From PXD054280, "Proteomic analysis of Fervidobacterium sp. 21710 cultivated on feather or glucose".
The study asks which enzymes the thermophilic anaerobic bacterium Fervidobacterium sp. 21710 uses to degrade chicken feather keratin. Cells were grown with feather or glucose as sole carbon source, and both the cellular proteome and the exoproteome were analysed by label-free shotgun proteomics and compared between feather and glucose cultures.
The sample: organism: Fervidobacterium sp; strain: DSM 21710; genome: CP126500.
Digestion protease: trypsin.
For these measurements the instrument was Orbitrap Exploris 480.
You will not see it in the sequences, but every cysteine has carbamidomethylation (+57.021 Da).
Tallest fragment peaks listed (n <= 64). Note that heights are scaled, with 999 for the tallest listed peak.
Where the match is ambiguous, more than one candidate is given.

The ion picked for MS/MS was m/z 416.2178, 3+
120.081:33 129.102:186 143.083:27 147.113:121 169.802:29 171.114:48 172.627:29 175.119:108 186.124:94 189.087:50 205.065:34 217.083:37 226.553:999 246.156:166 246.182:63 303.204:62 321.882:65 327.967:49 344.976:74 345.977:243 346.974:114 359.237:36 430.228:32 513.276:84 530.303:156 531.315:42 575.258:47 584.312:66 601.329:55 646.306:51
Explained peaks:
246.156	y(2)
530.303	y(5)
175.119	y(1)
513.276	y(5)-NH3
584.312	y(6)-NH3
646.306	b(6)
189.087	a(2)
575.258	b(5)
217.083	b(2)
359.237	y(3)
430.228	KTEA internal
Hits: {"SEKTEAANGIAR": "99%"}
Elemental formula: C50H87N17O20
Monoisotopic mass: 1245.6313 Da
Cleavages seen: 7 of 11
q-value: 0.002